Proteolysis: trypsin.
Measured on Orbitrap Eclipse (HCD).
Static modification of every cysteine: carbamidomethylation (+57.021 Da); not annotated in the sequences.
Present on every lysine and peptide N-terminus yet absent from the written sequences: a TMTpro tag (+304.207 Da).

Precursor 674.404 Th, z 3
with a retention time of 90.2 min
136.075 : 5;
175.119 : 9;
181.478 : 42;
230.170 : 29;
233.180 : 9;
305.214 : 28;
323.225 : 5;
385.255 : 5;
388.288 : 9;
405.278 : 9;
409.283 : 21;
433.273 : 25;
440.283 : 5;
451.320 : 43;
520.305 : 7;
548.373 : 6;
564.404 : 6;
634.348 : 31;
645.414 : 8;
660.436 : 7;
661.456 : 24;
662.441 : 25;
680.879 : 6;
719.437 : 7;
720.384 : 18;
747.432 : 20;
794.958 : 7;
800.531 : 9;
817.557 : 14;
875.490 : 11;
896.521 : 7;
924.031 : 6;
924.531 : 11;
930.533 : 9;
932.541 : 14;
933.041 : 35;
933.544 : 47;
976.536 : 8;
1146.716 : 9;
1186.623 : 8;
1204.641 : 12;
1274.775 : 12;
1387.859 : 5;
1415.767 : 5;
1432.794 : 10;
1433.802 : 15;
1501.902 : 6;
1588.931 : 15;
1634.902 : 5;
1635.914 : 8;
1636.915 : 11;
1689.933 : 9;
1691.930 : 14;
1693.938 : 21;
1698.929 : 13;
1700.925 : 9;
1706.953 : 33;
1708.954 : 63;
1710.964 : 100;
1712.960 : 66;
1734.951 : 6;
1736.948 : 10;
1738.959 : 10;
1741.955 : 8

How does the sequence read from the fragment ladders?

Precursor m/z = 674.404, charge = 3+, neutral mass = 2020.190 Da.

y series, read from the C-terminus, starting from water plus a proton (19.018):
y1 451.320: +432.302 = K(+304.21)
y2 564.404: +113.084 = L/I
y3 661.456: +97.052 = P
y4 817.557: +156.101 = R
y? 1146.716: +329.159 = a gap, left open
y? 1274.775: +128.059 = Q
y? 1387.859: +113.084 = L/I
y? 1501.902: +114.043 = N
y? 1588.931: +87.029 = S
MH+ - last y ion: 432.27 = Q with the terminal +304.21

We read the b series from the N-terminus, starting from a proton (1.007):
b1 433.273: +432.266 = Q with the terminal +304.21
b2 520.305: +87.032 = S
b3 634.348: +114.043 = N
b4 747.432: +113.084 = L/I
b5 875.490: +128.058 = Q
b6 976.536: +101.046 = T
b8 1204.641: +228.105 = a gap that could be D + L/I, or E + V, or M + P, or N + N

From these steps alone: QSNLQT<228.105>RPLK. Each L may be isoleucine.

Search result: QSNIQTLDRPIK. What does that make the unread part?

228.105 Da is LD, whose residues add up to 228.111.
The peptide's calculated mass is 2020.193 Da.

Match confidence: secure
Ion assignments:
mz,ion
451.320,y1
564.404,y2
661.456,y3
817.557,y4
409.283,y4^2+
1146.716,y7
1274.775,y8
1387.859,y9
1501.902,y10
1588.931,y11
433.273,b1
520.305,b2
634.348,b3
747.432,b4
875.490,b5
976.536,b6
1204.641,b8
680.879,b9^2+
800.531,y4-NH3
405.278,a1
719.437,a4
305.214,tag ion